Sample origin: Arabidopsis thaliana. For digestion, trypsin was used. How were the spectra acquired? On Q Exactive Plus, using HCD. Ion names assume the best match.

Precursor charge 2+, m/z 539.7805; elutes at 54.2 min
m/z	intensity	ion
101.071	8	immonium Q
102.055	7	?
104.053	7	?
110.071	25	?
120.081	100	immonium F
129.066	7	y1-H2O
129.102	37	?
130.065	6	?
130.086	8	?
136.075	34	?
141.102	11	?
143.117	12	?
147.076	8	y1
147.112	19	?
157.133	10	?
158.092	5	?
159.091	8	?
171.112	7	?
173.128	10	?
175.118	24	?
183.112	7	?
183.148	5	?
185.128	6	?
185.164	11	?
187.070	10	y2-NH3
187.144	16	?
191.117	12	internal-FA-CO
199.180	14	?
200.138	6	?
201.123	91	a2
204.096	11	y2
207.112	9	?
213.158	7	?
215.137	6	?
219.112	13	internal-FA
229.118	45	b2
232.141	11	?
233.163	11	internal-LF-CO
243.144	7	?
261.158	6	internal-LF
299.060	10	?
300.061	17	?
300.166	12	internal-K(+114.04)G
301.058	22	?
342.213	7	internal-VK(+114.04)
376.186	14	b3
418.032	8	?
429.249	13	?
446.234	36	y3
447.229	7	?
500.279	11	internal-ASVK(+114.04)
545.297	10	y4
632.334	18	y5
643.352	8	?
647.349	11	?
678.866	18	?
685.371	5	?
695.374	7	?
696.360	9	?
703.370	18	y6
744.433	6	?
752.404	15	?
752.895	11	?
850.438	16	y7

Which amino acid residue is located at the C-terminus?
Q, glutamine.

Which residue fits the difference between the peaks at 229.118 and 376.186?
Gap: 147.068 | Match: phenylalanine (F) | Residue mass: 147.068

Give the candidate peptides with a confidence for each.
  DLFASVK(+114.04)GQ, 99%